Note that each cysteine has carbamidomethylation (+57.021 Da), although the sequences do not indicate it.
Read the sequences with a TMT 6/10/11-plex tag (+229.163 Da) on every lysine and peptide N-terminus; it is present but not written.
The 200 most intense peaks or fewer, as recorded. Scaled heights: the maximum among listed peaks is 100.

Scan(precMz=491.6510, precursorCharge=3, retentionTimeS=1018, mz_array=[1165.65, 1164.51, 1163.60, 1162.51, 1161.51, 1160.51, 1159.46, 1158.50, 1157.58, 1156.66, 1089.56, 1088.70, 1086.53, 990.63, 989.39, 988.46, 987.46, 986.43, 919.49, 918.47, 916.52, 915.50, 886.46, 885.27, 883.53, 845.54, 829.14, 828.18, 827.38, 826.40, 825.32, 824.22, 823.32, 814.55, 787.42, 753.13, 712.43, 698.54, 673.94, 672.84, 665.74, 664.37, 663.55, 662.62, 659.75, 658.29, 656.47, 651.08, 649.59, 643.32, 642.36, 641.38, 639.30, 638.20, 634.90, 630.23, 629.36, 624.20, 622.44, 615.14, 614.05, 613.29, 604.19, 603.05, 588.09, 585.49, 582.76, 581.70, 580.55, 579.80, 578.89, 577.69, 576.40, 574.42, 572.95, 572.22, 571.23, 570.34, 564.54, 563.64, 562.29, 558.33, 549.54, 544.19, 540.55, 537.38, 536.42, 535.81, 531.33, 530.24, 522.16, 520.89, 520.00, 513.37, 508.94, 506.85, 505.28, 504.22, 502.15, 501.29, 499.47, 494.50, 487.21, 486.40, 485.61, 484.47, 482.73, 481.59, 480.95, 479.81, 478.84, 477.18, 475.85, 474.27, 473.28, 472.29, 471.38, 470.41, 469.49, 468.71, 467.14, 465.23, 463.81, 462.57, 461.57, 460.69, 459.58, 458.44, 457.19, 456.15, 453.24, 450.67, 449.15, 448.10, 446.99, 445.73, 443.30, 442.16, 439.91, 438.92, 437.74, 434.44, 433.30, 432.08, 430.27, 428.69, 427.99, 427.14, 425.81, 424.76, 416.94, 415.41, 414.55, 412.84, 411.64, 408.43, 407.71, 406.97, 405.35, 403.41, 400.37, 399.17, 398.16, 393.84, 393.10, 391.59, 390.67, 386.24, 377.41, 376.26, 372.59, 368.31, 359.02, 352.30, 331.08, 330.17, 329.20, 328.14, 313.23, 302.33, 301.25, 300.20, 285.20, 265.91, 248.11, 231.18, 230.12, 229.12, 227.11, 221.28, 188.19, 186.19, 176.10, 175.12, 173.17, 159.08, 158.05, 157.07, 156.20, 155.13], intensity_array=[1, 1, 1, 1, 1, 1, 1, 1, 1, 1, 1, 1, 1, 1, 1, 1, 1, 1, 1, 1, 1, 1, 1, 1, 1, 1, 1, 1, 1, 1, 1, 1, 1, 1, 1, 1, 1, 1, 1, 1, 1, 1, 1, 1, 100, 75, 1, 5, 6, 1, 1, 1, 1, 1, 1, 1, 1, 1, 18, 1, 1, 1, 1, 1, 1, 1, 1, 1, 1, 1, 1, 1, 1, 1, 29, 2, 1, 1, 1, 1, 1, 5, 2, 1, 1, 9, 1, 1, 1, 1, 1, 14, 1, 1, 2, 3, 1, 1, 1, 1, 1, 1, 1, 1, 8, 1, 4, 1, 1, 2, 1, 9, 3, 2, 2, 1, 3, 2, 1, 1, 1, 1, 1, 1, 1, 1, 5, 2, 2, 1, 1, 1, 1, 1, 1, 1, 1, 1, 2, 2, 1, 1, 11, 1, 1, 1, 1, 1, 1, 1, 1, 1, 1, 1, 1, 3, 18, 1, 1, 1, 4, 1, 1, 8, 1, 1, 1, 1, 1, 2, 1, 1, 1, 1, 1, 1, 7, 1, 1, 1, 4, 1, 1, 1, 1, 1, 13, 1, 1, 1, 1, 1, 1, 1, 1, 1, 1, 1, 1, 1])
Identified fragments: 376.26 = y1+ +K, 433.30 = y2+ +G, 659.75 = y4+ +PE, 508.94 = y5++ +K, 537.38 = y6++ +G, 572.95 = y7++ +A, 329.20 = b1+ +V, 400.37 = b2+ +A, 407.71 = b4++ +GK, 520.89 = b6++ +PE, 301.25 = a1+, 377.41 = y1+ isotope, 434.44 = y2+ isotope
Assignment: VAGKPEGK - 0.99
Modifications: only the fixed ones
Formula: C58[13C]12H120N13[15N]3O17
Intensity explained: 43%
Bonds covered: 6 of 7
Order taken from the database: P5-E6

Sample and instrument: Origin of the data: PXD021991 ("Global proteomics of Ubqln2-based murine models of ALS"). The study's record names Homo sapiens and Mus musculus. Urea lysis, reduction/alkylation, methanol-chloroform precipitation, LysC/trypsin digestion, TMT10-plex labelling, basic-pH reversed-phase fractionation (12 fractions), nanoLC C18 with SPS-MS3 on an Orbitrap Fusion. Experimental condition: material: hippocampus; tmt channels: Ubqln2 knockout and wild type littermates mixed; method: TMT10-plex SPS-MS3, Orbitrap Fusion; fraction: 1. Cleaved with trypsin. Fragmentation mode: CID. Expect fragment mass errors of up to 0.5 m/z.